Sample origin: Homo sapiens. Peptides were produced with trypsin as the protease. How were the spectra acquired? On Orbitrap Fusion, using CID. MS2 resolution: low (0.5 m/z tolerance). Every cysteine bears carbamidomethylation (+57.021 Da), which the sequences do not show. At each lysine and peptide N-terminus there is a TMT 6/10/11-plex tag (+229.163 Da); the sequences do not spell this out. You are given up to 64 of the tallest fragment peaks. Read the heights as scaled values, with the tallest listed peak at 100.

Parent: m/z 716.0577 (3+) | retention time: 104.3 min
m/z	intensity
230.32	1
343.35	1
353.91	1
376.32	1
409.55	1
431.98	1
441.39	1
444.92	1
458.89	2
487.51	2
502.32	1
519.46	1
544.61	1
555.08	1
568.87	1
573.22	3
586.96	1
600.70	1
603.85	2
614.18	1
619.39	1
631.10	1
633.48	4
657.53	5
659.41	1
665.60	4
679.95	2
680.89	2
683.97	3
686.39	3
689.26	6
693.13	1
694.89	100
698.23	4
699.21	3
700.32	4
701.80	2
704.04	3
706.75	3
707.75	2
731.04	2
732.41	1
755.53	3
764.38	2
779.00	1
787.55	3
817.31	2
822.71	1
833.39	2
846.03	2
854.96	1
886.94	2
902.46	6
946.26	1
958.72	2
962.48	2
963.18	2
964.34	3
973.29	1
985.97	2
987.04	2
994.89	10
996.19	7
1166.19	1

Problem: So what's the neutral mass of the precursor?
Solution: That works out to 2145.151 Da: (m/z − 1.00728) × 3.

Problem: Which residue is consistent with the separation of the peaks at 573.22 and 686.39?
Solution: Observed difference: 113.17. Matching residue: leucine or isoleucine (L/I). Residue mass: 113.08.

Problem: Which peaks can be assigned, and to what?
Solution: 573.22 = y5, 686.39 = y6 +L, 633.48 = y11++, 706.75 = y12++ +M[Oxidation], 665.60 = b7++, 787.55 = b9++ +ML, 886.94 = b11++ +AQ

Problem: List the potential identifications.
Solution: KFM[Oxidation]VGYEMLAQAQR (98%)

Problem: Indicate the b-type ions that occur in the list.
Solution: b7, b9 and b11.

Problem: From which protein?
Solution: Galactose-1-phosphate uridylyltransferase (GALT, P07902), residues 334 to 347.

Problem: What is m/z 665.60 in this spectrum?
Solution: At m/z 665.60: b7++, corresponding to the first 7 residues (KFMVGYE), charge 2+.

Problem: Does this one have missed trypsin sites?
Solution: Yes; the enzyme missed 1, after K1.